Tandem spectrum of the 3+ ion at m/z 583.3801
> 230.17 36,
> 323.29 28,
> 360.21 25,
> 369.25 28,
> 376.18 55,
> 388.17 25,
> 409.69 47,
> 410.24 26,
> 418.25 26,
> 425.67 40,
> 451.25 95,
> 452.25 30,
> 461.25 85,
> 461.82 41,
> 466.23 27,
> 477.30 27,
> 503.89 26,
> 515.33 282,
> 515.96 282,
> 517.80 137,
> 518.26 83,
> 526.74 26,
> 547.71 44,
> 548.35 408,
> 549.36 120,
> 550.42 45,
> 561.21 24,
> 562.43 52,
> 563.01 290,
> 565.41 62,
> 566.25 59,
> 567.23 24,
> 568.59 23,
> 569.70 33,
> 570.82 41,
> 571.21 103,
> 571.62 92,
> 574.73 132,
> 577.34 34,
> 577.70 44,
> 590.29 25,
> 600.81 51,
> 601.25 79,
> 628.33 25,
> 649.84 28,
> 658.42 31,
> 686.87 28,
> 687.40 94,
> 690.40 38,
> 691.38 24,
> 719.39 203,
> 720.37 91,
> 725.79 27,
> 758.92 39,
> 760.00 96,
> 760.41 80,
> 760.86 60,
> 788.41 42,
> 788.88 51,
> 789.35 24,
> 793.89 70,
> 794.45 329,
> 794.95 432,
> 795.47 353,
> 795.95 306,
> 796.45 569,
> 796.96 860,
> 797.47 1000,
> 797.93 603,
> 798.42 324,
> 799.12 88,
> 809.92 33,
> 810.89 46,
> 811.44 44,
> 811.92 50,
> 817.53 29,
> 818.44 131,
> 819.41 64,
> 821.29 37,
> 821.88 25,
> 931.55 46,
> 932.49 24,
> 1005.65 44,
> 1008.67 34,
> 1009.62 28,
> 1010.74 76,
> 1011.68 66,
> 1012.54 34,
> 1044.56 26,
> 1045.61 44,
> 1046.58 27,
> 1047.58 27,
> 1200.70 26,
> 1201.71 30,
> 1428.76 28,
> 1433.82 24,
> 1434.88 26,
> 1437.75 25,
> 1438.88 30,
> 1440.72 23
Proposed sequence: [TMTpro]-ATLEVILRPK[TMTpro]
Certainty: 0.90
Modified residues: a TMTpro tag on the N-terminus and a TMTpro tag on K10; Chemical formula: C68[13C]14H144N16[15N]4O20; Monoisotopic mass: 1747.1217 Da; Mass error: -1.8 ppm; Backbone bonds with an ion: 9 of 9; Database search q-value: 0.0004; From protein: Exosome complex component RRP46 (EXOSC5, Q9NQT4); Taxon: Homo sapiens
Peaks accounted for: {"y2": 548.35, "y6^2": 515.33, "b4": 719.39, "b5": 818.44, "y2 iso1": 549.36, "y7-H2O^2 or y7-NH3^2": 571.21, "y1": 451.25, "b4 iso1": 720.37, "b5 iso1": 819.41, "b1": 376.18, "a3": 562.43, "b8^2": 600.81, "b6": 931.55, "y1 iso1": 452.25, "y4": 817.53, "y9^2": 686.87, "b2": 477.30, "b7": 1044.56, "b8": 1200.70, "b3": 590.29, "b6 iso1": 932.49}

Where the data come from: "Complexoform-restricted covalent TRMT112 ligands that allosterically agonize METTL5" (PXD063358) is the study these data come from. In terms of species, the sample is from Homo sapiens. Sample details: strain: Ramos; material: cells; extract: streptavidin enrichment of probe-labelled proteins (protein-directed ABPP); method: TMT multiplex, MS3, Orbitrap; multiplexed conditions: DMSO or competitors FWG-1A, FWG-1B, FWG-2A, FWG-2B (50 µM, 3 h) followed by alkyne probes FWG-3A, FWG-3B, FWG-4A, FWG-4B (10 µM, 1 h); fraction: 10. For digestion, trypsin was used. The fragmentation method was CID. Fragment masses are of low resolution, good to about 0.5 m/z.